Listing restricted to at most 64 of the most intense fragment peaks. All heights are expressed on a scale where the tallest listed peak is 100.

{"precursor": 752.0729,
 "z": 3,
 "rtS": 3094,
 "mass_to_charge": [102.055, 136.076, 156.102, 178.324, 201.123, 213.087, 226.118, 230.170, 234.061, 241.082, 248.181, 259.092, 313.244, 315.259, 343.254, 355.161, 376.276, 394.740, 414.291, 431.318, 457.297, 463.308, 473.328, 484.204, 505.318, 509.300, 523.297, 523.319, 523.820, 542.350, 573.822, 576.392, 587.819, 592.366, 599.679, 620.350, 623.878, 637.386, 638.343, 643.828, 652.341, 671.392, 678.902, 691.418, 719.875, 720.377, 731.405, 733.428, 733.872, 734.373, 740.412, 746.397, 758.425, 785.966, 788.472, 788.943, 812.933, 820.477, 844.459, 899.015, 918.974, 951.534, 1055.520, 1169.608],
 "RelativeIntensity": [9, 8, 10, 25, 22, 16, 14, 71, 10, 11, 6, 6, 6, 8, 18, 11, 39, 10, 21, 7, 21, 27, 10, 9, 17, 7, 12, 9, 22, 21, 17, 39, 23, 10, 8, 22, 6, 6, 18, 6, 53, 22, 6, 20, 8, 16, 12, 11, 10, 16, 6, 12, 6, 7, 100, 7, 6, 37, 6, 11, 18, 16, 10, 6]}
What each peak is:
- imm E, 102.055
- imm Y, 136.076
- internal LS, 201.123
- internal PD, 213.087
- internal PQ, 226.118
- whole tag, 230.170
- internal EE-H2O, 241.082
- internal EE, 259.092
- a1, 315.259
- b1, 343.254
- internal PQE, 355.161
- y1, 376.276
- y5 2+, 394.740
- b2, 457.297
- y2, 463.308
- internal PQEE, 484.204
- b6 2+, 523.297
- y3, 576.392
- b7 2+, 587.819
- a3, 592.366
- b8-NH3 2+, 643.828
- b8 2+, 652.341
- y4, 691.418
- b9 2+, 733.872
- b9 2+ isotope, 734.373
- parent-NH3 3+, 746.397
- y5, 788.472
- b4, 820.477
- y6, 951.534
Assignment: (tmt)-LNYK(lac)PQEEYPDLSK(tmt), moderate

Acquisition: Organism(s): Mus musculus. Conditions of this sample: strain: C57BL/6J; material: quadriceps muscle; extract: TiO2 phosphopeptide enrichment (acetyl-lysine flow-through); sex: male; mixed groups: young, aged, aged + Corylin, pooled reference. Digestion enzyme: trypsin. Note that the instrument was Orbitrap Fusion Lumos.